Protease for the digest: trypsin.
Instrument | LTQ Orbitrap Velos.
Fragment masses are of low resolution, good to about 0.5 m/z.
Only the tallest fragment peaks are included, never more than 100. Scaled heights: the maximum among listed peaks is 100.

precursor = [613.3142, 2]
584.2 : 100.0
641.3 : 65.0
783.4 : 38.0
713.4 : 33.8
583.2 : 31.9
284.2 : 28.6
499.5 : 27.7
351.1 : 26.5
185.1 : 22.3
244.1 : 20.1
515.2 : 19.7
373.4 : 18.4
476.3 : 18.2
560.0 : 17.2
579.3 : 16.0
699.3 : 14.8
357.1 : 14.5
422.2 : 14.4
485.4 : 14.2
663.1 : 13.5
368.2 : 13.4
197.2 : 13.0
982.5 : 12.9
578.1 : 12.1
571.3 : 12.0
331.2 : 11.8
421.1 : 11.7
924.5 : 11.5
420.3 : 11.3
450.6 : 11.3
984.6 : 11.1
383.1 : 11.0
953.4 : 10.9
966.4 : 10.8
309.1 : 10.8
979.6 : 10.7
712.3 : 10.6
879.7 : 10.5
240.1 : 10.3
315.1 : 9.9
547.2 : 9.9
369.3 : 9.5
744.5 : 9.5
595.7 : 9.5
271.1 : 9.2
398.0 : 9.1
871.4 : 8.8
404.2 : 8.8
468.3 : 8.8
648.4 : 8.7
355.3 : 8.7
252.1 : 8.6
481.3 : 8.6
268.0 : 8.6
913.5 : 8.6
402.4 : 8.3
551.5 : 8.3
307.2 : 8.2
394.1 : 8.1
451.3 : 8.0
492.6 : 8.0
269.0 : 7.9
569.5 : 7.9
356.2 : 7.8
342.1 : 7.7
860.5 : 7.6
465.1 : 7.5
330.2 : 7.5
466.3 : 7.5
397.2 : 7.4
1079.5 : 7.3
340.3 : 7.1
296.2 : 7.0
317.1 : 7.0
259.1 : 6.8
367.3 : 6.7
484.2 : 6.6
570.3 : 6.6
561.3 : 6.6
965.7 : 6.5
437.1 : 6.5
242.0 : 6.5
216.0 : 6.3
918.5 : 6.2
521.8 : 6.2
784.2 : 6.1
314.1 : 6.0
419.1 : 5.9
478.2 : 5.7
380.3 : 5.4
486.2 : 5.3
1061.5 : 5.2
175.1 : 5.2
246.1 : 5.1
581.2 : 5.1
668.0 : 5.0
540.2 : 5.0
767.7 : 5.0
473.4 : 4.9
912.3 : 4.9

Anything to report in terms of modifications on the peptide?
No.

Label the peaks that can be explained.
y2 (244.1), y3 (315.1), y6 (584.2), y7 (641.3), y8 (712.3), y9 (783.4), y10 (912.3), b2 (185.1), b3 (314.1), b8 (699.3), b11 (982.5), b12 (1079.5), b3-H2O (296.2), b12-H2O (1061.5), y9 isotope (784.2)

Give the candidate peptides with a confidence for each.
#1 LAEEAAGGPDAPK 0.99

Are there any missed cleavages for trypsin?
Missed sites: 0.

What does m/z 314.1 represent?
What appears at m/z 314.1 is b3, namely the first 3 residues (LAE), charge 1+.

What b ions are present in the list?
b2, b3, b8, b11 and b12.

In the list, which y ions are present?
y2, y3, y6, y7, y8, y9 and y10.